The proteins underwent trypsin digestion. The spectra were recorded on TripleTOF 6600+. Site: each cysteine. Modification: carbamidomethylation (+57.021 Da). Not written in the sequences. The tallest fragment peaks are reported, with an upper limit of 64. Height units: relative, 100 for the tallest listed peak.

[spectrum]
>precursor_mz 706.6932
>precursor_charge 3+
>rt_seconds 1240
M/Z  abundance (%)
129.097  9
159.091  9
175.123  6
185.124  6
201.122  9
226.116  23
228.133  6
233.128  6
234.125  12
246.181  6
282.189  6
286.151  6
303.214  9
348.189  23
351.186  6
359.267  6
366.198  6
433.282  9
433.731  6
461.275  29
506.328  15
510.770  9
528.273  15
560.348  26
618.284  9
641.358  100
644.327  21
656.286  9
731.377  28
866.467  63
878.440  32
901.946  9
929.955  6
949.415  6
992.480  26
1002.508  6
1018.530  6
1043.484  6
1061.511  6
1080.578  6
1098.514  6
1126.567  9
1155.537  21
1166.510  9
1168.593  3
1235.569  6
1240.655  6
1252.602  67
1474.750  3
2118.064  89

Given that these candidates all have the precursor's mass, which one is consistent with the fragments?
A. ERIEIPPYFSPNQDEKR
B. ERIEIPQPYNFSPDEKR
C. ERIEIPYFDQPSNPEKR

Option B. Matches (b and y ions) = 4 for A, 14 for B and 4 for C.

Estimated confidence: near certain, 99%
Interpreted peaks:
m/z 286.151: b2
m/z 303.214: y2
m/z 528.273: b4
m/z 618.284: y10-17^2
m/z 641.358: b5
m/z 644.327: y5
m/z 731.377: y6
m/z 866.467: b7
m/z 878.440: y7
m/z 992.480: y8
m/z 1126.567: b9
m/z 1155.537: y9
m/z 1235.569: y10-17
m/z 1240.655: b10
m/z 1252.602: y10
m/z 1474.750: b12
m/z 2118.064: parent